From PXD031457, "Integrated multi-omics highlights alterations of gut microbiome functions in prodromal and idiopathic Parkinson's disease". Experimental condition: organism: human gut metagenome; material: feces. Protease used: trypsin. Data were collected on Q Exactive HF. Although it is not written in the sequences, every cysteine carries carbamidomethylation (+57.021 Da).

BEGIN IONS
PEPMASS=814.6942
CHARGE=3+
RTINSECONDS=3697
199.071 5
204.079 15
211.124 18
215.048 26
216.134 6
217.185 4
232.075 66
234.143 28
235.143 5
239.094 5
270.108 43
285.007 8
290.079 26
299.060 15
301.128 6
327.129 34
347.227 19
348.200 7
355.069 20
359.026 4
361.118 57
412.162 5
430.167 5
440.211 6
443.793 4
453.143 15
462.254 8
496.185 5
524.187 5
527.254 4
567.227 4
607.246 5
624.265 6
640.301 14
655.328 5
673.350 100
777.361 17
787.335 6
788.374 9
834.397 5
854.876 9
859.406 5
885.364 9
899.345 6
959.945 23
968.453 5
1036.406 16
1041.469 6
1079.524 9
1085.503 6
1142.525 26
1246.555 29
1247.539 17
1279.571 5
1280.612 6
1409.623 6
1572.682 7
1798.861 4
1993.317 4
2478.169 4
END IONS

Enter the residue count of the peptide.
21 residues in total.

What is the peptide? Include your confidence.
ACEYPIHYEHGPEADPNDLSK (very strong, 99%)

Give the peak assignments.
204.079 [a2], 216.134 [y2-18], 232.075 [b2], 234.143 [y2], 290.079 [int CE], 301.128 [int HY], 327.129 [int DPN], 347.227 [y3], 348.200 [int PIH], 361.118 [b3], 412.162 [int HYE-18], 430.167 [int HYE], 440.211 [int PNDL], 453.143 [int CEY], 462.254 [y4], 496.185 [a4], 524.187 [b4], 567.227 [int HYEH], 640.301 [y12^2], 655.328 [y6-18], 673.350 [y6], 777.361 [int PIHYEH], 788.374 [y7], 854.876 [y15^2], 859.406 [y8], 885.364 [b15^2], 959.945 [y17^2], 1041.469 [y18^2], 1085.503 [y10], 1142.525 [y11], 1279.571 [y12]

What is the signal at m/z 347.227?
The peak at m/z 347.227 is assigned to y3, which represents the last 3 residues (LSK), charge 1+.

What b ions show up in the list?
b2, b3, b4 and b15.